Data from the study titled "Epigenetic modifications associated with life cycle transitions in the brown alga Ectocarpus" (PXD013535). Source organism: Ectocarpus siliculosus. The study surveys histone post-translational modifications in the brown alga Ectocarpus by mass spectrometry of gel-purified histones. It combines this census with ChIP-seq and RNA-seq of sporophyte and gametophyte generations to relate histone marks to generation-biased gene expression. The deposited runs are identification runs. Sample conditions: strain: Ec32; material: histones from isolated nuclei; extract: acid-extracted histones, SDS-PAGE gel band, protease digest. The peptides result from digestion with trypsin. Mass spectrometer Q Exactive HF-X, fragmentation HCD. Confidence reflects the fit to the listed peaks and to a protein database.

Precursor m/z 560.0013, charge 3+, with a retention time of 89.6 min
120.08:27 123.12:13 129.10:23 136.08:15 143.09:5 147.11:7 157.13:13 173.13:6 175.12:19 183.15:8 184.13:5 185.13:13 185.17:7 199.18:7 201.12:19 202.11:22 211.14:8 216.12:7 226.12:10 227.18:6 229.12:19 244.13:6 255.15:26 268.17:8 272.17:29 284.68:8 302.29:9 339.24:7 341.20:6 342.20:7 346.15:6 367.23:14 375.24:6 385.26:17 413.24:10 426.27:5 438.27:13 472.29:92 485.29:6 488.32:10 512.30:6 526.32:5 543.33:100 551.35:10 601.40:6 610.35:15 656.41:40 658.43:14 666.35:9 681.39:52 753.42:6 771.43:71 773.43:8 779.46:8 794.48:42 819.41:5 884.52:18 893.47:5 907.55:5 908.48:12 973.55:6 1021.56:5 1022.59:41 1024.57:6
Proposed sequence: DKPLGVALLDLASLPR (almost certain, 99%)
Chemical formula: C76H132N20O22
Calculated mass: 1676.9825 Da
Intensity explained: 71%
Backbone bonds with an ion: 11 of 15
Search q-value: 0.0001
Protein: C2 domain-containing protein (Esi_0145_0021, D8LF91)
Neutral mass: 1676.982 Da
Order not shown by the fragments: D1-K2, P3-V6
Peak labels: 157.13 [int. AL-CO] | 173.13 [int. SL-CO] | 175.12 [y1] | 183.15 [int. PL-CO] | 185.13 [int. AL] | 199.18 [int. LL-CO] | 201.12 [int. SL] | 211.14 [int. PL] | 226.12 [b2-H2O] | 227.18 [int. LL] | 229.12 [int. LD] | 244.13 [b2] | 255.15 [y2-NH3] | 268.17 [int. PLG] | 272.17 [y2] | 339.24 [int. KPL] | 341.20 [b7++] | 342.20 [int. LLD] | 367.23 [int. PLGV] | 385.26 [y3] | 413.24 [int. ALLD] | 472.29 [y4] | 543.33 [y5] | 610.35 [b6] | 656.41 [y6] | 681.39 [b7] | 753.42 [y7-H2O] | 771.43 [y7] | 794.48 [b8] | 884.52 [y8] | 907.55 [b9] | 1022.59 [b10]